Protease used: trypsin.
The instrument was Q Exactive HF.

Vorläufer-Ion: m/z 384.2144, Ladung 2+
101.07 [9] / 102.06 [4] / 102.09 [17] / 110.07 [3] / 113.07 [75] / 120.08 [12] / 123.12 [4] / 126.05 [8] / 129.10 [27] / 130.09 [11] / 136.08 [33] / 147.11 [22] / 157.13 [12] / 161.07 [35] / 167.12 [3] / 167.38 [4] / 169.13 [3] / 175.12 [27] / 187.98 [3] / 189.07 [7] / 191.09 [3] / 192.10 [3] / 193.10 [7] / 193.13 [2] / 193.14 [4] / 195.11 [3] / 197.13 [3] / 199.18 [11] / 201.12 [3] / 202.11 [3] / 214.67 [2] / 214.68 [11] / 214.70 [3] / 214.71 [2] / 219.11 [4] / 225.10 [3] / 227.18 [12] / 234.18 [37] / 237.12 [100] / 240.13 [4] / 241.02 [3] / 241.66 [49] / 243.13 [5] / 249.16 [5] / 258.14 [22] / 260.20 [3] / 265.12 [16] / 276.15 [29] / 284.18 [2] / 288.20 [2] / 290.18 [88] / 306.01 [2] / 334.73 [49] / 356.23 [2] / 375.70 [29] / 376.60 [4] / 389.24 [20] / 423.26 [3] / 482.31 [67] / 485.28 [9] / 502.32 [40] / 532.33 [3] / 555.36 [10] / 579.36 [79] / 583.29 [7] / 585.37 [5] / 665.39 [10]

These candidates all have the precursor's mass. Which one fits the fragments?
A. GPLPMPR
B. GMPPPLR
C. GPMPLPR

B
b and y ions matched to peaks: 1 for A, 7 for B and 3 for C.

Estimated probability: 85%
Peaks accounted for: a2 (161.07), y1 (175.12), b2 (189.07), y4 2+ (241.66), y2 (288.20), y5 2+ (290.18), precursor-NH3 2+ (375.70), y4 (482.31), y5 (579.36)